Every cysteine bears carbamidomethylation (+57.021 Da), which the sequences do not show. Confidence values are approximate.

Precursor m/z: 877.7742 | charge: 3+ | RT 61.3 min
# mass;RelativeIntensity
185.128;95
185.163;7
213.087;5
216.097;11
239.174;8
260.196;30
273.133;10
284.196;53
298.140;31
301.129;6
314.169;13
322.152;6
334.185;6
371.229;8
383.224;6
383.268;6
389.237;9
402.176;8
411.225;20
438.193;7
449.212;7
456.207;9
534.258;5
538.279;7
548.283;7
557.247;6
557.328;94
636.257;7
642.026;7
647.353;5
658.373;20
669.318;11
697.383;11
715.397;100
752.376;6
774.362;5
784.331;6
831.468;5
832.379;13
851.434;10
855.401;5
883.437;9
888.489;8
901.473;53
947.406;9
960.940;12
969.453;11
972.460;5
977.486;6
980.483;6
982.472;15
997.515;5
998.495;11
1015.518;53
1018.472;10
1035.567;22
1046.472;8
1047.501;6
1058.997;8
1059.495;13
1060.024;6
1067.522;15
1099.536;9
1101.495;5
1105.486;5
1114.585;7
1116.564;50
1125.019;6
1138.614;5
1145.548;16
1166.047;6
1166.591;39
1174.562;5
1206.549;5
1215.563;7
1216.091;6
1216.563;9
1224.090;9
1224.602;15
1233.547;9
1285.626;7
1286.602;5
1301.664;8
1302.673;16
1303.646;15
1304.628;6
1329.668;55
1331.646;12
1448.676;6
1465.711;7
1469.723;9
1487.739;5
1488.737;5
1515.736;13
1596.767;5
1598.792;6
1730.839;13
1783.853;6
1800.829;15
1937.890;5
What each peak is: 260.196 is y2 +IK, 389.237 is y3 +E, 557.328 is y5 +PA, 658.373 is y6 +T, 715.397 is y7 +G, 901.473 is y8 +W, 1015.518 is y9 +N, 1116.564 is y10 +T, 1465.711 is y12 +YW, 1596.767 is y13 +M, 1800.829 is y15 +GF, 1937.890 is y16 +H, 969.453 is y16^2, 1067.522 is y18^2 +PV, 1125.019 is y19^2 +D, 1174.562 is y20^2 +V, 1224.090 is y21^2 +V, 185.128 is b2 +AI, 284.196 is b3 +V, 383.268 is b4 +V, 831.468 is b8, 888.489 is b9 +G, 1035.567 is b10 +F, 1166.591 is b11 +M, 1329.668 is b12 +Y, 1515.736 is b13 +W, 1730.839 is b15 +TN, 371.229 is y3-18, 697.383 is y7-18, 997.515 is y9-18, 998.495 is y9-17, 1099.536 is y10-17, 1285.626 is y11-17, 1448.676 is y12-17, 960.940 is y16-17^2, 1058.997 is y18-17^2, 1166.047 is y20-17^2, 1215.563 is y21-17^2, 1598.792 is b14-18, 1301.664 is a12, 1487.739 is a13, 213.087 is int. DP, 216.097 is int. TN, 273.133 is int. NW-28, 298.140 is int. PAE, 301.129 is int. NW, 314.169 is int. VVD, 334.185 is int. PVH, 402.176 is int. WTN, 411.225 is int. VVDP, 449.212 is int. DPVH, 538.279 is int. PVHGF, 669.318 is int. PVHGFM, 1059.495 is y18-17^2+i, 1224.602 is y21^2+i, 1488.737 is a13+i
Possible sequences:
1. AIVVDPVHGFMYWTNWGTPAEIK (prob. 99%)
Modifications: none
Molecular formula: C125H179N29O32S
Calculated mass: 2630.2992 Da
Share of listed intensity explained: 76%
Cleavages seen: 18 of 22
Order taken from the database: A1-I2, P6-V7, P19-A20, I22-K23

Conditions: The sample material stems from Canis lupus lupus. Sample conditions: material: periodontal ligament stem cells. Digested with trypsin. The measurements were made on Q Exactive.